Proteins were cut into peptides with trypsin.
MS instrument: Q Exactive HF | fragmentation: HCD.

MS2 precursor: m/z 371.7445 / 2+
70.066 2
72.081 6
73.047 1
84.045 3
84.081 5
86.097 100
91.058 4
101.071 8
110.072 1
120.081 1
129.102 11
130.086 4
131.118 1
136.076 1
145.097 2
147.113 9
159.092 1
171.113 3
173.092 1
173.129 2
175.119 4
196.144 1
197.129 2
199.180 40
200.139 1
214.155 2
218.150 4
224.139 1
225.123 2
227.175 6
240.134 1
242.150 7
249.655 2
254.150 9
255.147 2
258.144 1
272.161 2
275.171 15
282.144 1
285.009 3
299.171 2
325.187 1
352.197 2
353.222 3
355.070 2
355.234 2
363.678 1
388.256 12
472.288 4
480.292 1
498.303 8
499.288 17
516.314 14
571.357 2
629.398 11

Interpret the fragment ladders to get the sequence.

The precursor has m/z 371.7445 and charge 2+, which gives a neutral mass of 741.474 Da.

Stepping through the y ions from the C-terminus, beginning from water plus a proton (19.018):
y1 147.113: +128.095 = K
y2 218.150: +71.037 = A
y3 275.171: +57.021 = G
y4 388.256: +113.085 = L/I
y5 516.314: +128.058 = Q
y6 629.398: +113.084 = L/I
Step from the last y ion to MH+: 113.08 = L/I

The b-ion series, read from the N-terminus, with a start of 1.007 (one proton):
b2 227.175: +226.168 = tentatively L/I + L/I
b3 355.234: +128.059 = Q

The peptide assignment is LLQLGAK, for which the calculated mass is 741.475 Da. Telling L from I takes more than these masses.

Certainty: firm
Peak identities: {"immonium Q-NH3": 84.05, "immonium K-NH3": 84.08, "immonium L/I": 86.10, "immonium Q": 101.07, "y(1)-H2O": 129.10, "y(1)-NH3": 130.09, "y(1)": 147.11, "internal LG": 171.11, "a(2)": 199.18, "y(2)-H2O": 200.14, "internal LQ-CO": 214.16, "y(2)": 218.15, "b(2)": 227.18, "internal LQ": 242.15, "y(3)-NH3": 258.14, "y(3)": 275.17, "internal QLG": 299.17, "b(3)": 355.23, "y(4)": 388.26, "y(5)-NH3": 499.29, "y(5)": 516.31, "y(6)": 629.40}